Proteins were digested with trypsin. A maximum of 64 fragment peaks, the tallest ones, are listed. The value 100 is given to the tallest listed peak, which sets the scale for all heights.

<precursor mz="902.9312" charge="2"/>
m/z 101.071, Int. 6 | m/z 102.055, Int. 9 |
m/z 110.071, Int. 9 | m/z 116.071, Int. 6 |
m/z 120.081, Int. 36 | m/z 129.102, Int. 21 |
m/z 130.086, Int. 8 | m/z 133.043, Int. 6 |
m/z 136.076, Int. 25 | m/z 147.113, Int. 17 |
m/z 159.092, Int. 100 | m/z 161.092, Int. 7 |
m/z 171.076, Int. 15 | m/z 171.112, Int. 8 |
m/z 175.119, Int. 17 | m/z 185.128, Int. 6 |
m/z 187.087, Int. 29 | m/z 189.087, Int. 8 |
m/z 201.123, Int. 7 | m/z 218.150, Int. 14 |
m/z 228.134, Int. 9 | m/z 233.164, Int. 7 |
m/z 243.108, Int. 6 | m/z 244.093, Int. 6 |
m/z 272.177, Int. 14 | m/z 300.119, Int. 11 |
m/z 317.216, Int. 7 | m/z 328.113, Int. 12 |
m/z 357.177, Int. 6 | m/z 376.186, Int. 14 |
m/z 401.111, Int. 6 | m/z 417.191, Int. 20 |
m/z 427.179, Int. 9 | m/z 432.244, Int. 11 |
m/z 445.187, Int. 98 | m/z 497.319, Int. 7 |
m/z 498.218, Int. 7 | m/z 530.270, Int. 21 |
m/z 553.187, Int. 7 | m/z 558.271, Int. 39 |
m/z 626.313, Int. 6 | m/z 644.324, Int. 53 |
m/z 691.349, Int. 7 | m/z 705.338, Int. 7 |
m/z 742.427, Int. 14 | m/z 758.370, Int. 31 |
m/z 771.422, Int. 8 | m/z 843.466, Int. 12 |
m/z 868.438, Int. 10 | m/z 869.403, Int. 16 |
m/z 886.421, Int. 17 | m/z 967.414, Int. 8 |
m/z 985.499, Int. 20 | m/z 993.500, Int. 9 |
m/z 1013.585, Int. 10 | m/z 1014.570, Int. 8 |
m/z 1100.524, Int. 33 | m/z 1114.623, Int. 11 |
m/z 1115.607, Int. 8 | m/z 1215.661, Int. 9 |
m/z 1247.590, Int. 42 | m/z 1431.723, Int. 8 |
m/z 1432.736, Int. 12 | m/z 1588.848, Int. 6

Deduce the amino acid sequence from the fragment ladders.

Charge 2+ and m/z 902.9312 put the neutral mass of the precursor at 1803.848 Da.

y ions in order from the C-terminus, measured from water plus a proton (19.018):
y1 147.113: +128.095 = K
y2 218.150: +71.037 = A
y3 317.216: +99.066 = V
y4 432.244: +115.028 = D
y6 644.324: +212.080 = a gap that fits D + P (order open)
y7 758.370: +114.046 = N
y8 886.421: +128.051 = Q
y9 985.499: +99.078 = V
y10 1100.524: +115.025 = D
y11 1247.590: +147.066 = F
What remains between the final y ion and the whole peptide (MH+)? 557.27 = an open gap

We read the b series from the N-terminus, starting from a proton (1.007):
b(n) 445.187: +444.180 = an open gap
b(n) 558.271: +113.084 = L/I
b(n) 705.338: +147.067 = F

These singly charged ions give only part of the sequence: [444.180 Da]LFDVQN[212.080 Da]DVAK. Mass does not tell L from I, so L stands for either.

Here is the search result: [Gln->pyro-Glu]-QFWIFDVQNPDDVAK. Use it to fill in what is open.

444.180: [Gln->pyro-Glu]-QFW, 444.180 by calculation
212.080: PD, 212.080 by calculation
Whole peptide: calculated 1803.847 Da, measured 1803.848.

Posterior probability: 99%
Ions assigned: 147.113 y1; 218.150 y2; 317.216 y3; 432.244 y4; 644.324 y6; 758.370 y7; 886.421 y8; 985.499 y9; 1100.524 y10; 1247.590 y11; 445.187 b3; 558.271 b4; 705.338 b5; 129.102 y1-H2O; 130.086 y1-NH3; 201.123 y2-NH3; 626.313 y6-H2O; 869.403 y8-NH3; 427.179 b3-H2O; 417.191 a3; 171.112 internal-VA; 228.134 internal-VQ; 243.108 internal-QN; 328.113 internal-PDD; 376.186 internal-IFD; 498.218 internal-PDDVA; 101.071 Q immonium; 120.081 F immonium; 159.092 W immonium